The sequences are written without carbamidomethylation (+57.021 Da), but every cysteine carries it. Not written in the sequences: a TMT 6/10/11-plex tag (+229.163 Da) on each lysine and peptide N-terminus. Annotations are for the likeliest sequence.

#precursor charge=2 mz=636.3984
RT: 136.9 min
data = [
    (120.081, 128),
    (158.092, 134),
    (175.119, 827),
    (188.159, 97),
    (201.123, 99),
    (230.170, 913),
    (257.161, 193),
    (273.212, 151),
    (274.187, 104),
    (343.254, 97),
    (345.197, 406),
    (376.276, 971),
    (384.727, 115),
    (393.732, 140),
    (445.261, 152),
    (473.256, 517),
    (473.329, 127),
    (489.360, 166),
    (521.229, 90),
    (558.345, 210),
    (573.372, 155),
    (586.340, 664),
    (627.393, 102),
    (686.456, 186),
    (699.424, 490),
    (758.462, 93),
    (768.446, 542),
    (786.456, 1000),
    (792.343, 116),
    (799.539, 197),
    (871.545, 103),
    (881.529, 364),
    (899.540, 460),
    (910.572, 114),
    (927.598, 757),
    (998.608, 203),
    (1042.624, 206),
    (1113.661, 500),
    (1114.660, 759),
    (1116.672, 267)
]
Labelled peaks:
* 175.119 = y1
* 274.187 = y2
* 573.372 = y5
* 686.456 = y6
* 799.539 = y7
* 927.598 = y8
* 345.197 = b1
* 473.256 = b2
* 586.340 = b3
* 699.424 = b4
* 786.456 = b5
* 899.540 = b6
* 998.608 = b7
* 158.092 = y1-NH3
* 257.161 = y2-NH3
* 910.572 = y8-NH3
* 768.446 = b5-H2O
* 881.529 = b6-H2O
* 445.261 = a2
* 558.345 = a3
* 758.462 = a5
* 871.545 = a6
* 627.393 = prec-H2O^2
* 201.123 = int LS
* 230.170 = intact tag
Sequence: DQLLSLVVR
Assignment confidence: 99%
Other possibilities: none
Elemental formula: C54[13C]4H103N14[15N]O16; Theoretical neutral mass: 1270.7812 Da; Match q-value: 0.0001; Neutral mass: 1270.782 Da

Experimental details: The analysed material came from Sus scrofa domesticus. Recorded for this sample: material: lung tissue; tmt mix: control and hydrogen sulfide inhalation lung samples; fraction: fraction 4. The proteins had been digested by trypsin. MS/MS on Orbitrap Fusion Lumos, fragmentation by HCD.